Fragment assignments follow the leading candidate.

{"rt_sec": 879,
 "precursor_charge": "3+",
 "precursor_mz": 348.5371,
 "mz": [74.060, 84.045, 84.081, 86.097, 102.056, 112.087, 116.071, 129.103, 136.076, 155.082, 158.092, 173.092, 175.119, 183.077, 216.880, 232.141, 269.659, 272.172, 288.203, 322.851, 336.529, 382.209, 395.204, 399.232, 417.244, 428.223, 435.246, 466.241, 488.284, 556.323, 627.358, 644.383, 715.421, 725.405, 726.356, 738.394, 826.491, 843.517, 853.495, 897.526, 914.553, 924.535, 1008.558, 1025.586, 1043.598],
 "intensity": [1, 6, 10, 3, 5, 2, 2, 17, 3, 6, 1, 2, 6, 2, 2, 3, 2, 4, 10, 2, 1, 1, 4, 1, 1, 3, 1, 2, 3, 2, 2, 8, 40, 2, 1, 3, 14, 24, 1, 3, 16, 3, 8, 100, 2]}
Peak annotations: 175.12 is y1, 288.20 is y2, 417.24 is y3, 488.28 is y4, 644.38 is y5, 715.42 is y6, 843.52 is y7, 914.55 is y8, 556.32 is b5, 627.36 is b6, 435.25 is b8(2+), 158.09 is y1-17, 399.23 is y3-18, 826.49 is y7-17, 897.53 is y8-17, 183.08 is b2-18, 382.21 is b4-18, 269.66 is b5-18(2+), 738.39 is b7-18, 102.06 is a1, 173.09 is a2, 1043.60 is parent, 428.22 is internal ARAE, 84.05 is Imm-E-18, 84.08 is Imm-K-17, 86.10 is Imm-L/I, 112.09 is Imm-R-17
Sequence: EAKARAEIR - 0.99
Formula: C43H78N16O14
Precursor mass error: +1.1 ppm
Share of listed intensity explained: 52%
Bond coverage: 8 of 8
From protein: Melanoma-associated antigen D2 (MAGED2, Q9UNF1)
Position in protein: 492-500
Observed mass: 1042.589 Da

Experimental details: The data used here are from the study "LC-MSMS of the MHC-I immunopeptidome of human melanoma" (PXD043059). Species of origin: Homo sapiens. Tissue or cell lysis in CHAPS buffer, MHC I immunoprecipitation with W6/32 antibody beads, acid elution, C18 stage-tip peptide isolation; nanoLC-MS/MS on Orbitrap (Q Exactive HF / HF-X), positive mode, data-dependent acquisition. Experimental condition: extract: MHC class I immunoprecipitated peptides. The analysis was done without digesting the sample with a protease.